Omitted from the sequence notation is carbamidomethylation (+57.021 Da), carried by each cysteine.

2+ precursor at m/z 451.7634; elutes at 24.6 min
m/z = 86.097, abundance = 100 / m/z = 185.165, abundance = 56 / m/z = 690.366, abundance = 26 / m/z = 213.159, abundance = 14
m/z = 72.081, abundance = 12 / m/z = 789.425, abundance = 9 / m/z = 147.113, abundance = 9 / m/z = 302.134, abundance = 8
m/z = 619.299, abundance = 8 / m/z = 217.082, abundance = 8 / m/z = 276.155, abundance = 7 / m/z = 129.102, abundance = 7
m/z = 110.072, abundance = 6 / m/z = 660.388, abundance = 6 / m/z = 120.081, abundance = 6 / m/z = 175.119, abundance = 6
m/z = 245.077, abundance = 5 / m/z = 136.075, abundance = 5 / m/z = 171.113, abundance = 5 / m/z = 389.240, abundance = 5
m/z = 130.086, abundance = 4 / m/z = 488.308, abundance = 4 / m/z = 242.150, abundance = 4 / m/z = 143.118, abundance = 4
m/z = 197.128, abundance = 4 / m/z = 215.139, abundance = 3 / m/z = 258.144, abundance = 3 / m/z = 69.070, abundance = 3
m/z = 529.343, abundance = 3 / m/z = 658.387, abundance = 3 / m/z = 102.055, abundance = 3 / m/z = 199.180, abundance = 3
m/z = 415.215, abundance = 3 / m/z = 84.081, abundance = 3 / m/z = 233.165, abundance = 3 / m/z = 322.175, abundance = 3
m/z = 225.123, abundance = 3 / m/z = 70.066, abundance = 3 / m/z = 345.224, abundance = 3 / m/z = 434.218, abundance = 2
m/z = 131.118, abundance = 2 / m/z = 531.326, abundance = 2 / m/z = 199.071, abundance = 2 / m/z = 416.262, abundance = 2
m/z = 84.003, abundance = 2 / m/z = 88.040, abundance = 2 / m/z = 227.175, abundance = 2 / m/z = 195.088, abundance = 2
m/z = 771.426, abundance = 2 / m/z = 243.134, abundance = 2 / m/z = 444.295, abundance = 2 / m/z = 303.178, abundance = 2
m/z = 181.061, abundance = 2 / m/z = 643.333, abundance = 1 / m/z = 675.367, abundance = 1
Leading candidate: IVSDVLEK
Reliability: secure
Elemental formula: C40H71N9O14
Theoretical neutral mass: 901.5120 Da
Error: +0.2 ppm
Intensity explained: 69%
Bonds covered: 5 of 7
Protein's organism: Psylliodes chrysocephalus
Explained peaks: 72.081 [imm V]; 84.081 [imm K-NH3]; 86.097 [imm L/I]; 88.040 [imm D]; 102.055 [imm E]; 129.102 [y1-H2O]; 130.086 [y1-NH3]; 147.113 [y1]; 185.165 [a2]; 213.159 [b2]; 215.139 [int(LE-CO)]; 225.123 [int(LE-H2O)]; 243.134 [int(LE)]; 258.144 [y2-H2O]; 276.155 [y2]; 302.134 [int(VSD)]; 389.240 [y3]; 415.215 [b4]; 488.308 [y4]; 690.366 [y6]; 771.426 [y7-H2O]

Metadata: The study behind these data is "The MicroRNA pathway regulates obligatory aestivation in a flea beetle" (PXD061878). Sample species: Psylliodes chrysocephalus. The sample: material: whole body, adult females (pool of 4). The digesting enzyme was trypsin. Instrument used: Q Exactive. Fragmentation used: HCD.